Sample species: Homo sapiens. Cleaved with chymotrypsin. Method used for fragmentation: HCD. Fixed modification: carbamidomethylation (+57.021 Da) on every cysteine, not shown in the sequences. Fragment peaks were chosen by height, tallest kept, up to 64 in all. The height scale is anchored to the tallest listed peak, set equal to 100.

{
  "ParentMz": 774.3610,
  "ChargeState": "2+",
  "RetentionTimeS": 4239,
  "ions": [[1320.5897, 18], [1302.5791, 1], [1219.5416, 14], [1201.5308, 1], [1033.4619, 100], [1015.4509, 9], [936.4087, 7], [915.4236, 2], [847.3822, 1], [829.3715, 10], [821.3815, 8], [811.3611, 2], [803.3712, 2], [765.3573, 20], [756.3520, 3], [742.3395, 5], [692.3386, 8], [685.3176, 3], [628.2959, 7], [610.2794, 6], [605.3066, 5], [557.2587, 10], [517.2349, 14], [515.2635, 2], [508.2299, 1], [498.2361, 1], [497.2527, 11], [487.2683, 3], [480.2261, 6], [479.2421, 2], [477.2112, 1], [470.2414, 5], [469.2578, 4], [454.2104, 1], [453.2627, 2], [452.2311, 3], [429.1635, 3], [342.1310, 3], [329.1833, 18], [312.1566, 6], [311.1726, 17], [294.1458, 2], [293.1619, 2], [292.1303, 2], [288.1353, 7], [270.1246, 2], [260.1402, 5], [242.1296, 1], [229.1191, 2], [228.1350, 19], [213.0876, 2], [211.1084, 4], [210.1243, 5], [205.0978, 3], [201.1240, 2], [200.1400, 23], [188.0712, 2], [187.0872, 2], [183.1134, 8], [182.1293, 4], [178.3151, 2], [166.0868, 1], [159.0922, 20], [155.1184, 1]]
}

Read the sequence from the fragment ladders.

With m/z 774.3610 and charge 2+, the precursor has a neutral mass of 1546.707 Da.

y series | from C-terminus | start H2O + H+ (19.018):
y1 205.0978: +186.0800 = W
y2 292.1303: +87.0325 = S
y ion 477.2112: +185.0809 = perhaps A + N, or G + Q (order unknown)
y ion 605.3066: +128.0954 = K
y ion 692.3386: +87.0320 = S
y ion 821.3815: +129.0429 = E
y ion 936.4087: +115.0272 = D
y ion 1033.4619: +97.0532 = P
y ion 1219.5416: +186.0797 = W
y ion 1320.5897: +101.0481 = T
Subtract the last y ion from the whole peptide (MH+): 227.13 = perhaps A + R, or L/I + N, or Q + V (order unknown)

b series, reading in from the N-terminus, initial value a proton (1.007):
b2 228.1350: +227.1277 = perhaps A + R, or L/I + N, or Q + V (order unknown)
b3 329.1833: +101.0483 = T
b4 515.2635: +186.0802 = W

Partial sequence: <gap 227.1277>TWPDESK<gap 185.0809>SW.

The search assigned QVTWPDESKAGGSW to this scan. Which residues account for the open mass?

The gap of 227.1277 is QV, calculated 227.127.
The gap of 185.0809 is AGG, calculated 185.080.
The whole peptide comes to 1546.705 Da, against 1546.707 measured.

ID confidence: very high, 99%
Peak assignments: 159.0922 is W immonium, 183.1134 is internal-VT-H2O, 187.0872 is y1-H2O, 200.1400 is a2, 201.1240 is internal-VT, 205.0978 is y1, 210.1243 is b2-H2O, 211.1084 is b2-NH3, 213.0876 is internal-PD, 228.1350 is b2, 260.1402 is internal-TW-CO, 270.1246 is internal-TW-H2O, 288.1353 is internal-TW, 292.1303 is y2, 311.1726 is b3-H2O, 312.1566 is b3-NH3, 329.1833 is b3, 342.1310 is internal-PDE, 429.1635 is internal-PDES, 477.2112 is y5, 487.2683 is a4, 497.2527 is b4-H2O, 498.2361 is b4-NH3, 508.2299 is y10-H2O²⁺, 515.2635 is b4, 517.2349 is y10²⁺, 557.2587 is internal-PDESK, 605.3066 is y6, 610.2794 is y11²⁺, 628.2959 is internal-PDESKA, 692.3386 is y7, 765.3573 is precursor-H2O²⁺, 803.3712 is y8-H2O, 821.3815 is y8, 936.4087 is y9, 1015.4509 is y10-H2O, 1033.4619 is y10, 1201.5308 is y11-H2O, 1219.5416 is y11, 1302.5791 is y12-H2O, 1320.5897 is y12